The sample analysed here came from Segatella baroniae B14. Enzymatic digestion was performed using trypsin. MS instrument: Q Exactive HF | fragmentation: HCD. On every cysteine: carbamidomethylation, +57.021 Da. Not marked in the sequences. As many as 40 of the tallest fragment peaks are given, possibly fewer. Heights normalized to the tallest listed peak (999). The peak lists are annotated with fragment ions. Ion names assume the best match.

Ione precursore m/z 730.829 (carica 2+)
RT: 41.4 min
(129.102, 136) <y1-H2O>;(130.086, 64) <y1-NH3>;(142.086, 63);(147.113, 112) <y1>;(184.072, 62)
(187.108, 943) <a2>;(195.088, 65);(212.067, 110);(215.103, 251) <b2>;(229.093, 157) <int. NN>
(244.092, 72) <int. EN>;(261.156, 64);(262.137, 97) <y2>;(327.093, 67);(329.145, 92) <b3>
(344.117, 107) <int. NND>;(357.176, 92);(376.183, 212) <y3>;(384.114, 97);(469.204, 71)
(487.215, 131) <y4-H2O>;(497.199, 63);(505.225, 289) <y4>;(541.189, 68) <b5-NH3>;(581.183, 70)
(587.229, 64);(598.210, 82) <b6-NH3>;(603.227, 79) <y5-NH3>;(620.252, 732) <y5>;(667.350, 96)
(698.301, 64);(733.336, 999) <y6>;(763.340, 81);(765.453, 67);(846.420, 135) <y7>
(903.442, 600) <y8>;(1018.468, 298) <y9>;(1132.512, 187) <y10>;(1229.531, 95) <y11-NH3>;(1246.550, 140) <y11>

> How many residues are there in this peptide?
The peptide has 13 residues.

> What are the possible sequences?
1. DVNNDGIIDENDK [0.99]

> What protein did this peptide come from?
TonB-dependent receptor, plug (PBR_0363, D8DY14), residues 878 to 890.

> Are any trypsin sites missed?
Missed sites: 0.

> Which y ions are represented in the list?
y1, y2, y3, y4, y5, y6, y7, y8, y9, y10 and y11.

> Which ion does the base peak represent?
m/z 733.336 corresponds to y6, i.e. the last 6 residues (IDENDK), charge 1+.